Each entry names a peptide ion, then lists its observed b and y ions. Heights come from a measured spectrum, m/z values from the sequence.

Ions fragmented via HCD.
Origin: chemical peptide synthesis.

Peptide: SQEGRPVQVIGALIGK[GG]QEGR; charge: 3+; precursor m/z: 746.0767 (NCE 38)
[175.119, 140] = y1
[181.095, 20] = y3^2
[216.098, 210] = b2
[232.140, 140] = y2
[361.183, 60] = y3
[366.193, 30] = y5^2
[377.696, 30] = b7^2
[394.704, 20] = y6^2
[441.725, 350] = b8^2
[451.246, 40] = y7^2
[489.242, 120] = y4
[491.259, 210] = b9^2
[547.801, 40] = b10^2
[558.263, 110] = b5
[576.312, 90] = b11^2
[611.831, 20] = b12^2
[731.379, 160] = y5
[754.384, 130] = b7
[788.401, 999] = y6
[882.443, 390] = b8
[901.485, 569] = y7
[946.545, 70] = y17^2
[981.511, 320] = b9
[1011.066, 80] = y18^2
[1014.569, 180] = y8
[1085.606, 110] = y9
[1094.595, 50] = b10
[1142.628, 569] = y10
[1151.617, 90] = b11
[1222.654, 170] = b12
[1255.712, 160] = y11
[1335.738, 90] = b13
[1354.780, 30] = y12

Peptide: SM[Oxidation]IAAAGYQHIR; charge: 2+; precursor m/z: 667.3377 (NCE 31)
[175.119, 180] = y1
[235.075, 999] = b2
[288.203, 40] = y2
[348.159, 400] = b3
[419.196, 150] = b4
[425.262, 50] = y3
[490.233, 60] = b5
[493.762, 50] = y9^2
[550.304, 30] = y10^2
[553.320, 60] = y4
[716.384, 120] = y5
[773.405, 639] = y6
[844.442, 699] = y7
[915.480, 869] = y8
[986.517, 959] = y9
[1099.601, 569] = y10

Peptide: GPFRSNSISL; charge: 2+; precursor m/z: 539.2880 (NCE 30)
[132.102, 230] = y1
[155.081, 30] = b2
[219.134, 999] = y2
[373.683, 90] = b7^2
[430.225, 40] = b8^2
[458.251, 60] = b4
[473.741, 140] = b9^2
[545.283, 30] = b5
[659.326, 80] = b6
[746.358, 420] = b7
[776.426, 20] = y7
[859.442, 709] = b8
[923.495, 30] = y8
[946.474, 150] = b9

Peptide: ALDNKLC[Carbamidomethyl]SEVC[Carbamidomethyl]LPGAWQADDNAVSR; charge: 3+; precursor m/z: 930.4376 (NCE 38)
[175.119, 380] = y1
[185.128, 200] = b2
[262.151, 270] = y2
[300.155, 100] = b3
[361.219, 140] = y3
[414.198, 100] = b4
[432.257, 120] = y4
[516.245, 30] = b9^2
[542.293, 150] = b5
[546.299, 999] = y5
[655.377, 260] = b6
[661.326, 709] = y6
[693.823, 70] = y13^2
[702.336, 50] = b12^2
[776.353, 390] = y7
[815.408, 120] = b7
[830.381, 60] = y15^2
[847.390, 839] = y8
[902.440, 40] = b8
[975.449, 370] = y9
[1031.483, 150] = b9
[1130.551, 100] = b10
[1161.528, 340] = y10
[1232.565, 100] = y11
[1289.587, 200] = y12
[1290.582, 140] = b11
[1386.640, 679] = y13

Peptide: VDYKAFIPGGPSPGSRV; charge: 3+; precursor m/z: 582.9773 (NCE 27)
[215.103, 40] = b2
[258.150, 170] = y5^2
[301.666, 10] = y6^2
[350.193, 220] = y7^2
[378.704, 50] = y8^2
[418.241, 40] = y4
[419.229, 10] = b7^2
[455.741, 999] = y10^2
[496.266, 10] = b9^2
[506.261, 10] = b4
[512.283, 30] = y11^2
[515.294, 410] = y5
[524.777, 20] = b10^2
[577.298, 40] = b5
[602.326, 80] = y6
[699.378, 110] = y7
[724.366, 80] = b6
[756.400, 40] = y8
[766.915, 10] = y15^2
[813.421, 100] = y9
[824.428, 10] = y16^2
[837.451, 210] = b7
[910.474, 70] = y10
[991.525, 20] = b9
[1048.546, 60] = b10

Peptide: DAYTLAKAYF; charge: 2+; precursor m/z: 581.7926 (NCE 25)
[166.086, 969] = y1
[187.071, 310] = b2
[329.150, 390] = y2
[350.135, 430] = b3
[356.705, 20] = y6^2
[382.203, 30] = b7^2
[400.187, 40] = y3
[407.229, 40] = y7^2
[417.721, 50] = b8^2
[451.182, 330] = b4
[488.761, 390] = y8^2
[499.253, 30] = b9^2
[528.282, 270] = y4
[564.266, 130] = b5
[599.319, 849] = y5
[635.304, 110] = b6
[712.403, 759] = y6
[763.398, 40] = b7
[813.451, 999] = y7
[834.436, 569] = b8
[976.514, 240] = y8
[997.499, 450] = b9

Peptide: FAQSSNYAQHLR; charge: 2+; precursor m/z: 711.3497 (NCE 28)
[175.119, 236] = y1
[219.113, 291] = b2
[288.203, 200] = y2
[347.171, 254] = b3
[425.262, 363] = y3
[434.203, 91] = b4
[494.752, 36] = y8^2
[521.235, 18] = b5
[538.268, 109] = y9^2
[553.320, 272] = y4
[602.297, 418] = y10^2
[624.358, 509] = y5
[637.815, 327] = y11^2
[787.421, 327] = y6
[798.342, 54] = b7
[869.379, 18] = b8
[901.464, 400] = y7
[988.496, 527] = y8
[1075.528, 999] = y9
[1134.496, 54] = b10
[1203.587, 236] = y10
[1247.580, 54] = b11
[1274.624, 36] = y11

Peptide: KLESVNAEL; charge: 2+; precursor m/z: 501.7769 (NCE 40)
[132.102, 999] = y1
[242.186, 130] = b2
[261.145, 30] = y2
[336.190, 40] = b6^2
[371.229, 240] = b3
[458.261, 270] = b4
[557.329, 320] = b5
[671.372, 370] = b6
[742.409, 250] = b7
[871.452, 60] = b8